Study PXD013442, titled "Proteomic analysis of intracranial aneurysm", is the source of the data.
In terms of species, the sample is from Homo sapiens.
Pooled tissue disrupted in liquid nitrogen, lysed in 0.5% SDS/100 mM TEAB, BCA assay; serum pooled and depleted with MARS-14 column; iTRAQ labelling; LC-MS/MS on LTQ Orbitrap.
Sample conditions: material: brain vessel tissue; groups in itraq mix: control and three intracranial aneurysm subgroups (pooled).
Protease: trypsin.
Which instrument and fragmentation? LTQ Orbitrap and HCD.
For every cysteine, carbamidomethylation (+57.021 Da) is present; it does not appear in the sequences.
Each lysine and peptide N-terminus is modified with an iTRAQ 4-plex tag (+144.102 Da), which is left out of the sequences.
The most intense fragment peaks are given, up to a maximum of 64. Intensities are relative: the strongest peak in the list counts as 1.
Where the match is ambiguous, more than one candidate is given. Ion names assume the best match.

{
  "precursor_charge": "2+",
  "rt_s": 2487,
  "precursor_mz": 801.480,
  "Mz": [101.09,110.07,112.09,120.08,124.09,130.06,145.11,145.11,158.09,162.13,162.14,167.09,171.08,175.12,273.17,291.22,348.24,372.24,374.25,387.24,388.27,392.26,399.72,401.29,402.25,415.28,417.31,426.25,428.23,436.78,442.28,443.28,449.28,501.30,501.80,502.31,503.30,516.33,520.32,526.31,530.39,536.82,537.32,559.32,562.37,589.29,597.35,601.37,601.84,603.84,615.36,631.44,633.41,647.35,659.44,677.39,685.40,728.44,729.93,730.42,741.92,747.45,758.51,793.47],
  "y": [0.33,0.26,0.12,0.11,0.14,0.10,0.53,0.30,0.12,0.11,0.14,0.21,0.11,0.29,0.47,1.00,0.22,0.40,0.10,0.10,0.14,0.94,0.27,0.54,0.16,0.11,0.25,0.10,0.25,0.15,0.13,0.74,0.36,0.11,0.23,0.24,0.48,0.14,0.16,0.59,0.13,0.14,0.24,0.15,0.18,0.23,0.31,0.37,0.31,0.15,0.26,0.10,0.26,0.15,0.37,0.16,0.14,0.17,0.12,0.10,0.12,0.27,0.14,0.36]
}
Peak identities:
- y1 +R, 175.12
- y3 +LL, 401.29
- y5 +AE, 601.37
- y6 +E, 730.42
- b1 +K, 417.31
- b2 +L, 530.39
- b3 +E, 659.44
- b4 +V, 758.51
- b5(2+) +N, 436.78
- b6(2+) +E, 501.30
- b7(2+) +A, 536.82
- y1-NH3, 158.09
- a3, 631.44
- imm R-NH3, 112.09
Candidates, best first:
- KLEVNEAELLR (confidence 99%)
Mods: only the fixed ones
Molecular formula: C65[13C]6H124N18[15N]2O21
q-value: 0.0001
Protein's organism: Homo sapiens